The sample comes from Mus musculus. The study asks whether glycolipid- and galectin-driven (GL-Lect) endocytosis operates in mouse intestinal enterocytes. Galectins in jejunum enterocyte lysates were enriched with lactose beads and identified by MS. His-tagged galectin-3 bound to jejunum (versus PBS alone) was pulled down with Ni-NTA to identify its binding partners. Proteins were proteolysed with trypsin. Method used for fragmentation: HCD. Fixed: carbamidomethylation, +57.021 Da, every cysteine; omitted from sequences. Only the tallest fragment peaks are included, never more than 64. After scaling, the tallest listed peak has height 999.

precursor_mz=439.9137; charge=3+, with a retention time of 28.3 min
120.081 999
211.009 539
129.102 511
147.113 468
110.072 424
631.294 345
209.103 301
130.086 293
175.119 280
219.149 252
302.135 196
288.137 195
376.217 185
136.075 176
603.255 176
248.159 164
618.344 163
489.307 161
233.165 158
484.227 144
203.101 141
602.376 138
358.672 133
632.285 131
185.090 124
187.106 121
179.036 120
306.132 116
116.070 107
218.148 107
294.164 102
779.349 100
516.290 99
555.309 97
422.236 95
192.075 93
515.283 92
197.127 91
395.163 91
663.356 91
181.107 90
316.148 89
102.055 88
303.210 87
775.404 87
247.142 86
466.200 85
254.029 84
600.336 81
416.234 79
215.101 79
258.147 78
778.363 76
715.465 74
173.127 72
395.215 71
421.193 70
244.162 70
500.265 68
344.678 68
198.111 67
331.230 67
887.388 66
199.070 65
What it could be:
#1 AHAGEHLLLGATK (confident, 99%)
Theoretical neutral mass: 1316.7201 Da
Share of listed intensity explained: 39%
Backbone bonds with an ion: 10 of 12
Measured neutral mass: 1316.719 Da
Order not shown by the fragments: A3-E5
Assignments: y1-H2O+ (129.102), y1+ (147.113), Imm-H (110.072), b2+ (209.103), y1-NH3+ (130.086), b6++ (302.135), y4+ (376.217), b6+ (603.255), y2+ (248.159), y5+ (489.307), y6+ (602.376), b7++ (358.672), y2-NH3++ (116.070), y11++ (555.309), internal HAGE (395.163), a2+ (181.107), Imm-E (102.055), b5+ (466.200), y12+++ (416.234), y7+ (715.465), b10++ (500.265)